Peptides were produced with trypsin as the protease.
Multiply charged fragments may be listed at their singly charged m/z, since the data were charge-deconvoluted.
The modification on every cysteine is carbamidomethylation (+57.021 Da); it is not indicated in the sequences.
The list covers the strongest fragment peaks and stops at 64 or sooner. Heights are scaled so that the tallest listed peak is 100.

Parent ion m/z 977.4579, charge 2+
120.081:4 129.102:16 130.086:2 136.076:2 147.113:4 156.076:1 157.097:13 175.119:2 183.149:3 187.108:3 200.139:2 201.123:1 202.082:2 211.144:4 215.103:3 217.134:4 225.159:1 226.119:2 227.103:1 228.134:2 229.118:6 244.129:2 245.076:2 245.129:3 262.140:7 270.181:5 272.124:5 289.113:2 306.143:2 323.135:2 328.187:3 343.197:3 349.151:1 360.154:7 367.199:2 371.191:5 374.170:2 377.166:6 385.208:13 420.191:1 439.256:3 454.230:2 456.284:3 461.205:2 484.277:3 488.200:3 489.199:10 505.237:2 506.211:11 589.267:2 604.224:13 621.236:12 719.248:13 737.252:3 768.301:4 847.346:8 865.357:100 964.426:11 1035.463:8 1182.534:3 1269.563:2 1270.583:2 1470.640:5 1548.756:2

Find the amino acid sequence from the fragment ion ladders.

Since the precursor at m/z 977.4579 has charge 2+, its neutral mass is 1952.901 Da.

y ladder as read from the C-terminus, with water plus a proton (19.018) as the base:
y1 147.113: +128.095 = K
y2 262.140: +115.027 = D
y3 377.166: +115.026 = D
y4 506.211: +129.045 = E
y5 621.236: +115.025 = D
y6 768.301: +147.065 = F
y7 865.357: +97.056 = P
y8 964.426: +99.069 = V
y9 1035.463: +71.037 = A
y10 1182.534: +147.071 = F
y11 1269.563: +87.029 = S
y13 1470.640: +201.077 = possibly N + S (order not shown)
End of the y ladder to MH+: 483.27 = an unassigned stretch

b series, N-terminal end first, starting from the mass of a proton (1.007):
b(n) 157.097: +156.090 = possibly R, or G + V (order not shown)
b(n) 270.181: +113.084 = L/I
b(n) 385.208: +115.027 = D
b(n) 484.277: +99.069 = V

Reading, N- to C-terminus: [156.090 Da]LDV[201.077 Da]SFAVPFDEDDK (unresolved stretches are given as masses). Any L could be I.

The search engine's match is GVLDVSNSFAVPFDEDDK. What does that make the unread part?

156.090 Da is GV, whose residues add up to 156.090.
201.077 Da is SN, whose residues add up to 201.075.
The peptide's calculated mass is 1952.900 Da.

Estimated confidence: very strong
Peak labels: imm(F) at 120.081 | a_2+ at 129.102 | y_1-NH3+ at 130.086 | y_1+ at 147.113 | b_2+ at 157.097 | int(VS) at 187.108 | int(LD-CO) at 201.123 | int(SN) at 202.082 | int(DV) at 215.103 | int(PF-CO) at 217.134 | int(LD) at 229.118 | y_2-H2O+ at 244.129 | int(DE) at 245.076 | int(PF) at 245.129 | y_2+ at 262.140 | b_3+ at 270.181 | int(SNS) at 289.113 | int(SFA) at 306.143 | int(VLD) at 328.187 | int(NSF) at 349.151 | int(PFD) at 360.154 | b_4-H2O+ at 367.199 | y_3+ at 377.166 | b_4+ at 385.208 | int(NSFA) at 420.191 | a_5+ at 456.284 | b_5+ at 484.277 | y_4-H2O+ at 488.200 | int(PFDE) at 489.199 | y_4+ at 506.211 | int(PFDED) at 604.224 | y_5+ at 621.236 | int(PFDEDD) at 719.248 | y_6+ at 768.301 | y_7-H2O+ at 847.346 | y_7+ at 865.357 | y_8+ at 964.426 | y_9+ at 1035.463 | y_10+ at 1182.534 | y_11+ at 1269.563 | y_13+ at 1470.640